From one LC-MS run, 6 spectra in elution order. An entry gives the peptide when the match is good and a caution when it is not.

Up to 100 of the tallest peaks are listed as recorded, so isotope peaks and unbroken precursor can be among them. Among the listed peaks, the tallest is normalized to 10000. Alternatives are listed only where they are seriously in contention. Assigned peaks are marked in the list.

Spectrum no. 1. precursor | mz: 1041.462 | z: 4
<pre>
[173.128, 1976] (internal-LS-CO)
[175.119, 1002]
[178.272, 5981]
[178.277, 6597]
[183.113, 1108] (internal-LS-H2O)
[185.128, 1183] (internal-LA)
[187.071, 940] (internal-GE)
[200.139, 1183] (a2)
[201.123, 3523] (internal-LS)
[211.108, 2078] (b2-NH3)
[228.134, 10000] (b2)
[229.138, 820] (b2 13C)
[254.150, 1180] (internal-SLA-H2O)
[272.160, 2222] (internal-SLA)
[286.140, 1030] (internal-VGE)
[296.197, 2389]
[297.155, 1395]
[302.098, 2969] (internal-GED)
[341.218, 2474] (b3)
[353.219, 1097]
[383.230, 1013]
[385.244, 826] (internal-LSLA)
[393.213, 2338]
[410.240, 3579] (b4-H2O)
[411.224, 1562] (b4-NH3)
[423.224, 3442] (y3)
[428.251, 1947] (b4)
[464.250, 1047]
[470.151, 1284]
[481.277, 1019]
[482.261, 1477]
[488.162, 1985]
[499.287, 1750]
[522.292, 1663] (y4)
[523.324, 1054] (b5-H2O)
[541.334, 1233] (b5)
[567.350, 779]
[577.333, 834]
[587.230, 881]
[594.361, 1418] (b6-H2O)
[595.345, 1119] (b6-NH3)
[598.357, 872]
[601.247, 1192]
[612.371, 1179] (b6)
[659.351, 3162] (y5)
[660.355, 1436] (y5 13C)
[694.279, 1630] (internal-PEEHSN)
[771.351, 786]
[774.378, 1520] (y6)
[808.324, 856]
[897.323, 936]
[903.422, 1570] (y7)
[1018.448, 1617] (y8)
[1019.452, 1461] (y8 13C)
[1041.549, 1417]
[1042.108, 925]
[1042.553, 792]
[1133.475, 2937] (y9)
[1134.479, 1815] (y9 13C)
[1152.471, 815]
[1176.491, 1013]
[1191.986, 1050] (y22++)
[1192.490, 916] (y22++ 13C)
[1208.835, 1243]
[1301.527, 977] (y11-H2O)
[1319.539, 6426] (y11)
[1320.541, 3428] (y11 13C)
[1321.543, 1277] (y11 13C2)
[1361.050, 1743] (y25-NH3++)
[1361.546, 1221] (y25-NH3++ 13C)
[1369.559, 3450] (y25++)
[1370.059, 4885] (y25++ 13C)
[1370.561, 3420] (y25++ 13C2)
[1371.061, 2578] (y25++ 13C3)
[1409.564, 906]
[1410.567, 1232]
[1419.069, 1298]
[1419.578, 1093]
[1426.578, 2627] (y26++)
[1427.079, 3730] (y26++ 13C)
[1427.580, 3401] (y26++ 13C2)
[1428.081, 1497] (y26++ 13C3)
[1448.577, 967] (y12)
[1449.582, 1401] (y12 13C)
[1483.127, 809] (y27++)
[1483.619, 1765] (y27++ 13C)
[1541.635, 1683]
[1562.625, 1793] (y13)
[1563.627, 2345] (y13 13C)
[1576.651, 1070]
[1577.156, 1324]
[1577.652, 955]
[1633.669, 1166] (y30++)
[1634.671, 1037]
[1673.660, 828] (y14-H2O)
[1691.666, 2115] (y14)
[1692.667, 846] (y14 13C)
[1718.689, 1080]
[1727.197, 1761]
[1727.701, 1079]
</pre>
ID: LNLSLAVGEDADINPEEHSNS[-18.0106]GAGVENEGEDDEDHVFEK
Reliability: possible, 40%
Runners-up: LNLSLAVGEDADINPEEHS[-18.0106]NSGAGVENEGEDDEDHVFEK (possible, 40%)

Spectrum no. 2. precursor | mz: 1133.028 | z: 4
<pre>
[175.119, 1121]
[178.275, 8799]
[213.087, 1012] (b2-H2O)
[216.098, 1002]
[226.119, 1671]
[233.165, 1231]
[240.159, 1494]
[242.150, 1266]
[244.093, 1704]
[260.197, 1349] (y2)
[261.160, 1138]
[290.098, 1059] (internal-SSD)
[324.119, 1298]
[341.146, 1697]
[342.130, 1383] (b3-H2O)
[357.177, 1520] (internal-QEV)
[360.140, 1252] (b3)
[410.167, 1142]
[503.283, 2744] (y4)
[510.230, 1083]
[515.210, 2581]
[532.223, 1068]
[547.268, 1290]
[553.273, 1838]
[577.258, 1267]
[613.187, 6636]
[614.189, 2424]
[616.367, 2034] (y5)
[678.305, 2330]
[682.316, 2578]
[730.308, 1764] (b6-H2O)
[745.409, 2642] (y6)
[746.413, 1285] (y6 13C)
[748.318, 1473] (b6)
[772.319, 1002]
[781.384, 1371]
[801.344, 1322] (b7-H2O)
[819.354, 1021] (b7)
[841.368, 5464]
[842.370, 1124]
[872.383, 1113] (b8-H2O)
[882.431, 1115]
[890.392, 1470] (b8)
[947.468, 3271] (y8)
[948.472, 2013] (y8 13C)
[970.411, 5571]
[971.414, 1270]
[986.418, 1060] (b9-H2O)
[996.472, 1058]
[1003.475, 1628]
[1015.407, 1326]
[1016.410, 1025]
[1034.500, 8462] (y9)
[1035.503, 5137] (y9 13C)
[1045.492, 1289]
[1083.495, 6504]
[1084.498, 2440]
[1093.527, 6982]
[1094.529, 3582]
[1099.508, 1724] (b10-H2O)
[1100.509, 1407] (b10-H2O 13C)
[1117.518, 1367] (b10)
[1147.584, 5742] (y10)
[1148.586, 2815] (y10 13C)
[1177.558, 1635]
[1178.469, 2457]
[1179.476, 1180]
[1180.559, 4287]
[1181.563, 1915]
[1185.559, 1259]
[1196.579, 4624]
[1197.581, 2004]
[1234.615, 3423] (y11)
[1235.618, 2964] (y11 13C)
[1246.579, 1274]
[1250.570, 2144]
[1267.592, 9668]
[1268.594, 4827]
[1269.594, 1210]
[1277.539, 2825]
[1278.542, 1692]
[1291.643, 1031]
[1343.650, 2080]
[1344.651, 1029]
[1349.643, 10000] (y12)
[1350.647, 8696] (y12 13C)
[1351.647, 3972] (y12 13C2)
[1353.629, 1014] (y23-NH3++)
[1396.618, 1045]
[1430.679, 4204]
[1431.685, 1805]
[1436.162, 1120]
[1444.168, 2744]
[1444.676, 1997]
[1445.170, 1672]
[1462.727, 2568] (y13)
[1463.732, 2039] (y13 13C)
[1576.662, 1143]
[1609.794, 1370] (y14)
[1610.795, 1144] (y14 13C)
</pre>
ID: ETELQM[+15.9949]AANLQANNVYQDNERDQEVFLN[+0.9840]SLSSDEINELK
Reliability: confident, 99%
Runners-up: n/a
Modified residues: oxidation on M6 and deamidation on N28
Matched intensity: 38%
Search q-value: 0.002
Order not fixed by the main ion series: E1-E3, L4-M6, N9-L10, Q11-V25, S32-D33, N36-E37, L38-K39

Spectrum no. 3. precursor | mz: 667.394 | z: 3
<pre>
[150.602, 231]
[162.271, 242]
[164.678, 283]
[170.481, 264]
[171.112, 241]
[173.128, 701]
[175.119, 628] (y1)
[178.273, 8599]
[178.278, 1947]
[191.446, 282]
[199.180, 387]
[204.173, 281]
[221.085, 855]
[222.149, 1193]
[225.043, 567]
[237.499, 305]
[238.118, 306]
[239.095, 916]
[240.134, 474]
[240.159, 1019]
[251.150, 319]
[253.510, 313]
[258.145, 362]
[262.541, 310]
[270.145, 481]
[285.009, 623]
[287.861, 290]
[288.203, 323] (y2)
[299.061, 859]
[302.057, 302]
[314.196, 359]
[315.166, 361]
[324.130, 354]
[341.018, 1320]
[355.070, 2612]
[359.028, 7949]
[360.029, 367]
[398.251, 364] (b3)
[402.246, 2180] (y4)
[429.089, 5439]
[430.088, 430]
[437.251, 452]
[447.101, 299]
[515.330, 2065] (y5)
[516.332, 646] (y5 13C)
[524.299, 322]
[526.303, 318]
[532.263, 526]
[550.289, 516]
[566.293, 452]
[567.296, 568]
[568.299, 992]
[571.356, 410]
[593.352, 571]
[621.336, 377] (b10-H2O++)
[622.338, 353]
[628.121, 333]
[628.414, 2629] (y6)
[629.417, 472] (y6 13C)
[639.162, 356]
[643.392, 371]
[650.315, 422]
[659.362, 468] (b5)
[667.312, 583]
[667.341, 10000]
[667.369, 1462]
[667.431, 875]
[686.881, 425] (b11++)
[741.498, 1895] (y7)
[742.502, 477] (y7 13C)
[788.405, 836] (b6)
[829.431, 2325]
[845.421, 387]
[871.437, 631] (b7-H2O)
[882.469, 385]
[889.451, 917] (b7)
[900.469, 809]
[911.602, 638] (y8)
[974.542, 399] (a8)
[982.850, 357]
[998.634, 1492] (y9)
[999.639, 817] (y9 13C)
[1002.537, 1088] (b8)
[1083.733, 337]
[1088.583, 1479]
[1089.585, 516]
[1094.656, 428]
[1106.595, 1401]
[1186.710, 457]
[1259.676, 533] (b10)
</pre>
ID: RLQFNETLSK[+42.0106]LILGGLR
Reliability: probable, 90%
Runners-up: n/a
Modified residues: acetylation on K10
Matched intensity: 22%
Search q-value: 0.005
Order not fixed by the main ion series: R1-Q3, F4-N5

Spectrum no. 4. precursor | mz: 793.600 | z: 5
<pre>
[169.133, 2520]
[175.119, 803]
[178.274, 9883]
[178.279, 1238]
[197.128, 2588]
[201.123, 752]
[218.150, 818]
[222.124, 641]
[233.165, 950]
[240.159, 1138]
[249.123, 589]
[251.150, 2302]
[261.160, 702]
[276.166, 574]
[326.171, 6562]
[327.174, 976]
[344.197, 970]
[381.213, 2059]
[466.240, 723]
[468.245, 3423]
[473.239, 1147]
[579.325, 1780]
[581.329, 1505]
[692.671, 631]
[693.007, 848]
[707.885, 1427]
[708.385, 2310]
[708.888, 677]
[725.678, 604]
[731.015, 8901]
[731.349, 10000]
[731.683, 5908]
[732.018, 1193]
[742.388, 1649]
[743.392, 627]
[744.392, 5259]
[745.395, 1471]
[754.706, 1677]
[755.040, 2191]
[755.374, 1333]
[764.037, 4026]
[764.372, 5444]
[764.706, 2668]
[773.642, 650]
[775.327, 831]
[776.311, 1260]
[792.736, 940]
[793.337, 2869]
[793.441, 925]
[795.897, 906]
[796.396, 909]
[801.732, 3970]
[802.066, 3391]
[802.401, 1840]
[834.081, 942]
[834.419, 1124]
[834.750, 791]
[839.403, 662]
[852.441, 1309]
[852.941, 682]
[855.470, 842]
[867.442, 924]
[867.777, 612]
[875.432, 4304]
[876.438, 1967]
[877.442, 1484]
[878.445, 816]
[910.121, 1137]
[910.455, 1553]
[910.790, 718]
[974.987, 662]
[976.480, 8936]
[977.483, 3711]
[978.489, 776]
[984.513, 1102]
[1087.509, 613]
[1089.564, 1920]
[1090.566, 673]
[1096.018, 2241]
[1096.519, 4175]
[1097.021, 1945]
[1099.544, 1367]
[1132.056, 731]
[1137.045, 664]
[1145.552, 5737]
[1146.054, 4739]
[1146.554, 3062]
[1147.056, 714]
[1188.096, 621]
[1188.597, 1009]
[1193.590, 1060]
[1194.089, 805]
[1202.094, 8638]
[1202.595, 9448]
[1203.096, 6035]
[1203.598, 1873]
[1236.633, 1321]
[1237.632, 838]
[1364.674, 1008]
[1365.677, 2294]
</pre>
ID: none found

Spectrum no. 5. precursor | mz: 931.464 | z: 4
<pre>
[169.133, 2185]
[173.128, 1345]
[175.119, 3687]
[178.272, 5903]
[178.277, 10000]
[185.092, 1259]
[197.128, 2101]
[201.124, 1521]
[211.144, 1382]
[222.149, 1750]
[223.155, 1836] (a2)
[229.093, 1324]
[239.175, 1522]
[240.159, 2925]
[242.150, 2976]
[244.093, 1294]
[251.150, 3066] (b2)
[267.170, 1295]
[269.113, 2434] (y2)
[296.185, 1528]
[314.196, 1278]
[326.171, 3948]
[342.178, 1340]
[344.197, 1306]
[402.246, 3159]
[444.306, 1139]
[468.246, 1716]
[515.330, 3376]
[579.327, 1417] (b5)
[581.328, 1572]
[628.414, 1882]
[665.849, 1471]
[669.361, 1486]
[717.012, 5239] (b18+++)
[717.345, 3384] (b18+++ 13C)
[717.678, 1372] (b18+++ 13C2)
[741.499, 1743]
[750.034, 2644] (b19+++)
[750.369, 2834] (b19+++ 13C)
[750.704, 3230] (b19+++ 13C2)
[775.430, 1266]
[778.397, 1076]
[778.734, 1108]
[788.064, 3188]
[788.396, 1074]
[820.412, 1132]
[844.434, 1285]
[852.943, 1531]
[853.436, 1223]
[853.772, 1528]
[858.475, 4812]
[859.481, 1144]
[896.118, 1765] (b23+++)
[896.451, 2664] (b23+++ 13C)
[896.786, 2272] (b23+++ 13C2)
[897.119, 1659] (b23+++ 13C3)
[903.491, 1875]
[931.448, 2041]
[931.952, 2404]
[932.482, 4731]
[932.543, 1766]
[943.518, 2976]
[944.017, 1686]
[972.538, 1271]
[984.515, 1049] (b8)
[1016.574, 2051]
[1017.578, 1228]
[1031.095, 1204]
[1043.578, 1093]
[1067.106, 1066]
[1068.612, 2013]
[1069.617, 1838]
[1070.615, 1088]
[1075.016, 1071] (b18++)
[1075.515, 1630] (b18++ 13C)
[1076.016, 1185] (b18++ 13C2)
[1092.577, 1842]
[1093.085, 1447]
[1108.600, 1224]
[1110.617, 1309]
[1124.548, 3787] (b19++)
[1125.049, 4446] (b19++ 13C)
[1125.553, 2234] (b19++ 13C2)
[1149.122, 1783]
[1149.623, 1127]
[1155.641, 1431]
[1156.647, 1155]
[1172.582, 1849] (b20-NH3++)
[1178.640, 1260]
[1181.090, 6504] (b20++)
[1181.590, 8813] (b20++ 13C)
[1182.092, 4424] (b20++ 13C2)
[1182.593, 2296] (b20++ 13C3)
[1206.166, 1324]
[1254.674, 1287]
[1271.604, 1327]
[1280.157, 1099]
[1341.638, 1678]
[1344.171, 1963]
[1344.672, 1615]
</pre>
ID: HLTNLYLEDKPEHISQDDVLPVEFLTMYISY
Reliability: probable, 90%
Runners-up: n/a
Modified residues: none
Matched intensity: 34%
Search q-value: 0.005
Order not fixed by the main ion series: H1-L2, T3-L5, Y6-E8, D9-D18, P21-E23, F24-I29, S30-Y31

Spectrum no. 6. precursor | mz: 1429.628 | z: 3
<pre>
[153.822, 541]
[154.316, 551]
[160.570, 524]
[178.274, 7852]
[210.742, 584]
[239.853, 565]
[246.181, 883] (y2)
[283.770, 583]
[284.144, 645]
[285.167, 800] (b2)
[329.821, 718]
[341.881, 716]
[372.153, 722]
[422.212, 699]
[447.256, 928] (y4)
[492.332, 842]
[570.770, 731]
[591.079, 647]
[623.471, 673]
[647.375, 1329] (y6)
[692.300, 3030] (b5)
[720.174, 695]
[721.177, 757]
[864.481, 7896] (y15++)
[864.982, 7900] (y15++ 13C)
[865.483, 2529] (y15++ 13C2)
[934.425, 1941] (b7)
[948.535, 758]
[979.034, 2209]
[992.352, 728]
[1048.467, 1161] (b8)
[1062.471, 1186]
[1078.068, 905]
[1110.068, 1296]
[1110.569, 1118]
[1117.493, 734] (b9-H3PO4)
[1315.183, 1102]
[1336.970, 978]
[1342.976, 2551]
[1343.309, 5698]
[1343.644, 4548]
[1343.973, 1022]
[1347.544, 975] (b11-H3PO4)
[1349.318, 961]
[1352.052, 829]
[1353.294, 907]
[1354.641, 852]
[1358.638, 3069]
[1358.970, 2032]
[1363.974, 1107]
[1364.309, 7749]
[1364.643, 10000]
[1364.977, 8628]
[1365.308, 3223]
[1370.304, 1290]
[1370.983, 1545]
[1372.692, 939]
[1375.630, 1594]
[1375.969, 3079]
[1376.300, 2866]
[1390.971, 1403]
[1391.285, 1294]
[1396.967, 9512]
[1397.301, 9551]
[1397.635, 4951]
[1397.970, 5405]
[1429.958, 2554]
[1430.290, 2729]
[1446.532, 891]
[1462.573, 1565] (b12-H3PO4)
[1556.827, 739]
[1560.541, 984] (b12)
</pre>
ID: RQYEDLENS[+79.9663]DDDLLS[+79.9663]DM[+15.9949]DIDPLREELTLESLSNVK isolated at M+1
Reliability: probable, 90%
Runners-up: n/a
Modified residues: phosphorylation on S9, phosphorylation on S15 and oxidation on M17
Matched intensity: 20%
Order not fixed by the main ion series: R1-Q2, Y3-D5, L6-E7, S9-D12, L13-D20, P21-E29, S30-L31, S32-N33, V34-K35

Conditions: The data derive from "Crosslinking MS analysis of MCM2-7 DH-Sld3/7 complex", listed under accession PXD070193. The origin of the sample is Saccharomyces cerevisiae. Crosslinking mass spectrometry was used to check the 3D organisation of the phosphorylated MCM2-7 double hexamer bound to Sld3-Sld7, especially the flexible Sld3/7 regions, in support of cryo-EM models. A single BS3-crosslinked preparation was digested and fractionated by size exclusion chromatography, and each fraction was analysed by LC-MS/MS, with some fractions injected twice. Conditions of this sample: run type: fraction series; material: purified MCM2-7 double hexamer-Sld3/Sld7 protein complex; treatment: BS3 crosslinking; dose: 5 mM BS3; extract: tryptic peptides, size exclusion enriched crosslinked peptides; fraction: SEC fraction 5. Cleavage enzyme: trypsin. Mass spectrometer: Orbitrap Fusion Lumos.